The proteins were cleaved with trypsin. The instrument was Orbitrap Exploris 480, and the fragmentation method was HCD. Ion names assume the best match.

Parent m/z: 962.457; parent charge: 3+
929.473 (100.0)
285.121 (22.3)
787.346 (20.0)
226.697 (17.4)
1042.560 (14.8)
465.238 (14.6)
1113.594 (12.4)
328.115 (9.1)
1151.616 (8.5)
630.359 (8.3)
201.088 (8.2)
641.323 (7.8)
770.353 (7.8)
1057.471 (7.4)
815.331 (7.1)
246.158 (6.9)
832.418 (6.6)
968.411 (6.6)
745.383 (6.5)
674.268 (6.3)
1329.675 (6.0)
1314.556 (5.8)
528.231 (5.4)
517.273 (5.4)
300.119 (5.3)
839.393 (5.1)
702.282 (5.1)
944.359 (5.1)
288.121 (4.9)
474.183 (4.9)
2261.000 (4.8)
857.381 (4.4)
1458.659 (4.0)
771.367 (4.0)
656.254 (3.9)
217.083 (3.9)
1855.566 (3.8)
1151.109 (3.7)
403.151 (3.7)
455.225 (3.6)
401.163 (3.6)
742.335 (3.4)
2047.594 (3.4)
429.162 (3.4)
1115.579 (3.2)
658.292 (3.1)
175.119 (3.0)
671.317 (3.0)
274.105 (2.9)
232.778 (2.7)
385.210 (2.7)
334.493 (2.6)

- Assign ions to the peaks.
  y1 +R (175.119) | y2 +A (246.158) | y5 +AAE (517.273) | y6 +I (630.359) | y7 +D (745.383) | y8 +S (832.418) | y9 +P (929.473) | y9^2 (465.238) | y10 +L (1042.560) | y11 +A (1113.594) | y13 +SE (1329.675) | b2 +AE (201.088) | b4 +AE (401.163) | b7 +SDA (674.268) | b8 +L (787.346) | b13 (1314.556) | b7-H2O (656.254) | int(ES) (217.083) | int(SDA) (274.105) | int(AES) (288.121) | int(PSD) (300.119) | int(PDD) (328.115) | int(IAAE) (385.210) | int(PDDT) (429.162) | int(PDDTV) (528.231)

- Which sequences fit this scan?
  AEAESDALPDDTVIESEALPSDIAAEAR
Estimated confidence: confident

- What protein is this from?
  ATP-dependent RNA helicase DDX24 (DDX24, Q9GZR7), residues 291 to 318.

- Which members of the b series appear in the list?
  b2, b4, b7, b8 and b13.

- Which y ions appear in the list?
  y1, y2, y5, y6, y7, y8, y9, y10, y11 and y13.